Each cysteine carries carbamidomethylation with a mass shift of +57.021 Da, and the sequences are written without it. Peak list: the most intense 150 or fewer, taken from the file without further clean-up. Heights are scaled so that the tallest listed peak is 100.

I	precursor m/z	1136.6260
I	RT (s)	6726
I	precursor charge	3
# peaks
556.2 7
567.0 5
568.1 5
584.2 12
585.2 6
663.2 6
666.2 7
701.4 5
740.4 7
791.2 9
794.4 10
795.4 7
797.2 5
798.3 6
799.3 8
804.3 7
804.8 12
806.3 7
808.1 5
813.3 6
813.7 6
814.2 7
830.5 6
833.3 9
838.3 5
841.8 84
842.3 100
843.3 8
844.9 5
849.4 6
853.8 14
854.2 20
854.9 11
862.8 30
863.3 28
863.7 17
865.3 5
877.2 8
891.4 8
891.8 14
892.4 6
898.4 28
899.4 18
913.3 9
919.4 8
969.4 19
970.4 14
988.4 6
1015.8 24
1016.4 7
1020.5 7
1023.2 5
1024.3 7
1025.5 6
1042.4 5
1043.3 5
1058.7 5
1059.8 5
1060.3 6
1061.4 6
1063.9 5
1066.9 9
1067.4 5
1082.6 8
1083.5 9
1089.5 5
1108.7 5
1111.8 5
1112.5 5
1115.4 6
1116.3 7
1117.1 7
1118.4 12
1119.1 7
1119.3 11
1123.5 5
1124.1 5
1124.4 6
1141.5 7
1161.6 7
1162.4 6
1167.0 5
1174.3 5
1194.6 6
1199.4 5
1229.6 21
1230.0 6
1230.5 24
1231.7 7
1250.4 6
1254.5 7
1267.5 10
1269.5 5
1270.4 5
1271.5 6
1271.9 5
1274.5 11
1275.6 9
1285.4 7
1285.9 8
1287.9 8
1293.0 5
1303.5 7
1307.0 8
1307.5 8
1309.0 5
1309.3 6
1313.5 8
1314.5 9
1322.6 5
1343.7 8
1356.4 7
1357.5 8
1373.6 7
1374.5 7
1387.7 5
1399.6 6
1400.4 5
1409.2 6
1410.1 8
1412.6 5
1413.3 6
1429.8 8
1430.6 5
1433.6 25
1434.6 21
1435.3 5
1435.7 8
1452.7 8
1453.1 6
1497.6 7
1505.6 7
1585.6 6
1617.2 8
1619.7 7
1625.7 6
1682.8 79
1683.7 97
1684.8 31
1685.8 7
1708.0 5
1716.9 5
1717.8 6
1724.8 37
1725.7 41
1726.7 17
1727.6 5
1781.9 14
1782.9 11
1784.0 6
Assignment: KVDQ[Deamidated]LPLPESAAAGTFVPPTIIEIKSLSDLTR [40%]
Measured neutral mass: 3406.856 Da
Peak identities: 791.2 (y7), 919.4 (y8), 1274.5 (y11), 1387.7 (y12), 1682.8 (y15), 842.3 (y15(2+)), 1781.9 (y16), 891.8 (y16(2+)), 1015.8 (y18(2+)), 863.3 (b17(2+)), 1452.7 (b28(2+)), 1617.2 (b31(2+)), 804.8 (b16-18(2+)), 1343.7 (b26-18(2+)), 1275.6 (y11 M+1), 1683.7 (y15 M+1), 1782.9 (y16 M+1)

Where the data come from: Source organism: Rhizobium cf. leguminosarum. Conditions of this sample: material: whole cell lysate; treatment: sulfoquinovose. Protease: trypsin. The instrument in this experiment was LTQ Orbitrap Elite; ions were fragmented by CID. MS2 resolution: low (0.5 m/z tolerance).